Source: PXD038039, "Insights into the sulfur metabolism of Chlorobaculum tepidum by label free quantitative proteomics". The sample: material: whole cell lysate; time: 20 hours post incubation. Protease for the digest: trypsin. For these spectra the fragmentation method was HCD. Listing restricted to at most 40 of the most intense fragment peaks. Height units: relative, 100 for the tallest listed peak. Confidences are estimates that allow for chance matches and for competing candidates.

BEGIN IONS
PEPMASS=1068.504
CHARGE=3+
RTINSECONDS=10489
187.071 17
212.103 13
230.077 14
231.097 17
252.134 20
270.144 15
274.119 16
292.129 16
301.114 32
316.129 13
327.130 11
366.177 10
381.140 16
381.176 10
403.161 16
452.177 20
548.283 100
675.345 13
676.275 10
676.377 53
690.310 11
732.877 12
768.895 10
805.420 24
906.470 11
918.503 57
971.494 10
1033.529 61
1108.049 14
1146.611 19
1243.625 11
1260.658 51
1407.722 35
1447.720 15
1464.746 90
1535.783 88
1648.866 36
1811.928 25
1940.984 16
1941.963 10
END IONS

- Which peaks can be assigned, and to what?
  y4 = 548.283 | y5 = 676.377 | y6 = 805.420 | y7 = 918.503 | y8 = 1033.529 | y9 = 1146.611 | y10 = 1260.658 | y11 = 1407.722 | y12 = 1464.746 | y12++ = 732.877 | y13 = 1535.783 | y14 = 1648.866 | y15 = 1811.928 | y15++ = 906.470 | y16 = 1940.984 | b2 = 187.071 | b3 = 301.114 | y10-NH3 = 1243.625 | y12-NH3 = 1447.720 | b4-NH3 = 381.140 | b5-NH3 = 452.177 | int(NP) = 212.103 | int(DN) = 230.077 | int(TE) = 231.097 | int(PAT-H2O) = 252.134 | int(PAT) = 270.144 | int(SW) = 274.119 | int(YQ) = 292.129 | int(WE) = 316.129 | int(DNP) = 327.130 | int(SWE) = 403.161 | int(PATEYQ) = 690.310

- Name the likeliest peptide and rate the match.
  ADNPATEYQSWEYLAGFNIDLEKPFER - 99%

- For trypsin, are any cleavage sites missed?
  Count: 0.

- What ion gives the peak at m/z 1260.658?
  m/z 1260.658 represents y10, namely the last 10 residues (NIDLEKPFER), charge 1+.